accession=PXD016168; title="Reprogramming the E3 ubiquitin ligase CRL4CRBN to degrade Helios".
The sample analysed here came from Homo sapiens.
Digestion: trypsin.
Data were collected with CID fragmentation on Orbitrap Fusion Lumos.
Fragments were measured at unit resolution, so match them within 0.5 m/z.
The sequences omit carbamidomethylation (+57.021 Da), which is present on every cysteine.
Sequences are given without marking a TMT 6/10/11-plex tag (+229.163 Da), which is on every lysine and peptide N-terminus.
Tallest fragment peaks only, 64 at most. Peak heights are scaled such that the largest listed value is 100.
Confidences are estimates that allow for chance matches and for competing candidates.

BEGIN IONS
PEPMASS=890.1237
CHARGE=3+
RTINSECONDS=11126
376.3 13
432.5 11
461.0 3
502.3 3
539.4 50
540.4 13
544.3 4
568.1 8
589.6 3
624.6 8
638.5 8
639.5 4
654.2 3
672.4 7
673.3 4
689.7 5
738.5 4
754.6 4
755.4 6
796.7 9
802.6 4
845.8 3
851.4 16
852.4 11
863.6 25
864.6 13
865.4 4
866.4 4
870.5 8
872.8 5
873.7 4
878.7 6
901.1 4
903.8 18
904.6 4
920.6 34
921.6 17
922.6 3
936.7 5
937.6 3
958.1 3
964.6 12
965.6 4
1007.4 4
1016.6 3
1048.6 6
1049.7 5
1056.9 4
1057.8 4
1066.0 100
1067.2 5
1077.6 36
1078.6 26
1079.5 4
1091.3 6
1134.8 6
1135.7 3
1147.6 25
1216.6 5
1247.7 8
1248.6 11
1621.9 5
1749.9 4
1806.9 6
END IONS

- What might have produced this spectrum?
  - GCCMILIGIDEEQGPQVYK (0.99)

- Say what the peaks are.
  {"376.3": "y1 +K", "539.4": "y2 +Y", "638.5": "y3 +V", "863.6": "y5 +PQ", "432.5": "y5^2", "920.6": "y6 +G", "461.0": "y6^2", "1048.6": "y7 +Q", "589.6": "y8^2 +E", "796.7": "y12^2", "738.5": "b4", "851.4": "b5 +I", "964.6": "b6 +L", "1077.6": "b7 +I", "568.1": "b8^2 +G", "1247.7": "b9 +I", "624.6": "b9^2", "903.8": "b14^2", "1066.0": "b17^2 +PQV", "540.4": "y2+i", "639.5": "y3+i", "852.4": "b5+i", "864.6": "y5+i", "921.6": "y6+i", "965.6": "b6+i", "1078.6": "b7+i"}

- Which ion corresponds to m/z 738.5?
  The ion b4 accounts for m/z 738.5: the first 4 residues (GCCM), charge 1+.

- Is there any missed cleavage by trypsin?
  No site was missed.

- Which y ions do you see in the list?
  y1, y2, y3, y5, y6, y7, y8 and y12.

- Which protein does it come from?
  Proteasome subunit alpha type-6 (PSMA6, P60900), residues 135 to 153.